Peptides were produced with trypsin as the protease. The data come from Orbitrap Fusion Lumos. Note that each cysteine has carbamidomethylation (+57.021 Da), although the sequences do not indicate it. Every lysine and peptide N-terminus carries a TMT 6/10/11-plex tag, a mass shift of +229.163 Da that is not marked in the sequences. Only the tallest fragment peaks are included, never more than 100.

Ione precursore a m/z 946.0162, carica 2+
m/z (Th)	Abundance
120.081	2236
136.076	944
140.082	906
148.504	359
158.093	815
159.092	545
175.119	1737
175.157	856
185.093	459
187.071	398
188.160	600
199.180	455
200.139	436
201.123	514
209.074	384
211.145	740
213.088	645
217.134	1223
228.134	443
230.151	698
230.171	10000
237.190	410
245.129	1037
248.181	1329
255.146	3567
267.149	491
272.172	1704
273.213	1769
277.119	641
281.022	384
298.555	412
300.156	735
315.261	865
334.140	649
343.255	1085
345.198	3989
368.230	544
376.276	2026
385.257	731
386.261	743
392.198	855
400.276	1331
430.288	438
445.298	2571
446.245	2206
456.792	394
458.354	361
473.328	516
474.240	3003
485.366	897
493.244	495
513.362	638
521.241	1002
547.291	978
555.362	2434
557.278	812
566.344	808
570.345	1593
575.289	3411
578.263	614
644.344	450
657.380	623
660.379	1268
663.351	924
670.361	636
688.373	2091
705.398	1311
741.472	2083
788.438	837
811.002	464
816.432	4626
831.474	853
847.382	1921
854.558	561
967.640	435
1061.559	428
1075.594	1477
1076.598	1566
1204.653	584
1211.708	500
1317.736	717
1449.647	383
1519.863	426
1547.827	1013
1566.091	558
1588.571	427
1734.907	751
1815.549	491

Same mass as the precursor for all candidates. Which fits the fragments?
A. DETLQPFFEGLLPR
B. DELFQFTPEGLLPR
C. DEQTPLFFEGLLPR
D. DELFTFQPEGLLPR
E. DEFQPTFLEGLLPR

Choice A (DETLQPFFEGLLPR). Number of matched b and y ions: 11 for A, 6 for B, 7 for C, 6 for D and 6 for E.

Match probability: 99%
Fragment matches:
120.081 → imm. F
158.093 → y1-NH3
175.119 → y1
230.171 → intact tag
255.146 → y2-NH3
272.172 → y2
300.156 → int EGL
334.140 → int FEG
345.198 → b1
368.230 → y3-NH3
385.257 → y3
392.198 → int PFF
446.245 → a2
474.240 → b2
521.241 → int PFFE
547.291 → a3
555.362 → y5
557.278 → b3-H2O
575.289 → b3
578.263 → int PFFEG
660.379 → a4
670.361 → b4-H2O
688.373 → b4
788.438 → a5
816.432 → b5
831.474 → y7
1075.594 → y9
1076.598 → y9 13C